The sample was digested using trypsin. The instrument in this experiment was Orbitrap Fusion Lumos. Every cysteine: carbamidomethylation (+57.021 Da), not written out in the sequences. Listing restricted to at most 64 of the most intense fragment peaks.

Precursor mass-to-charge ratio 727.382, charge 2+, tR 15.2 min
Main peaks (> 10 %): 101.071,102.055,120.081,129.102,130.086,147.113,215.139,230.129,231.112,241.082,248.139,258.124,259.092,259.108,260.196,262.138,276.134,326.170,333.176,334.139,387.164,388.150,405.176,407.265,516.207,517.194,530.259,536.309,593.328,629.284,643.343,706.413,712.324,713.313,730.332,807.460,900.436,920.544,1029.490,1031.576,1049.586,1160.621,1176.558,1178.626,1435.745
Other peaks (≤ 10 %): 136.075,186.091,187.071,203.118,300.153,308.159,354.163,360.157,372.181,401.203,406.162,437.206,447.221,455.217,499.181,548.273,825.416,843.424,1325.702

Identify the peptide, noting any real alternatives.
QFEELTLGEFLK, 99%

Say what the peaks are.
- a1, 101.071
- imm E, 102.055
- imm F, 120.081
- y1-H2O, 129.102
- y1-NH3, 130.086
- y1, 147.113
- GE internal, 187.071
- LT internal, 215.139
- EE-H2O internal, 241.082
- a2, 248.139
- b2-H2O, 258.124
- EE internal, 259.092
- b2-NH3, 259.108
- y2, 260.196
- b2, 276.134
- LGE internal, 300.153
- GEF internal, 334.139
- b3-H2O, 387.164
- b3-NH3, 388.150
- TLGE internal, 401.203
- b3, 405.176
- FEE internal, 406.162
- y3, 407.265
- LGEF internal, 447.221
- b4-H2O, 516.207
- b4-NH3, 517.194
- y4, 536.309
- y5, 593.328
- y6, 706.413
- b6-H2O, 730.332
- y7, 807.460
- b7-H2O, 843.424
- y8, 920.544
- b9-H2O, 1029.490
- y9-H2O, 1031.576
- y9, 1049.586
- y10-H2O, 1160.621
- b10-H2O, 1176.558
- y10, 1178.626
- y11, 1325.702

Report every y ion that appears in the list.
y1, y2, y3, y4, y5, y6, y7, y8, y9, y10 and y11.

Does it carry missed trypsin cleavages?
None.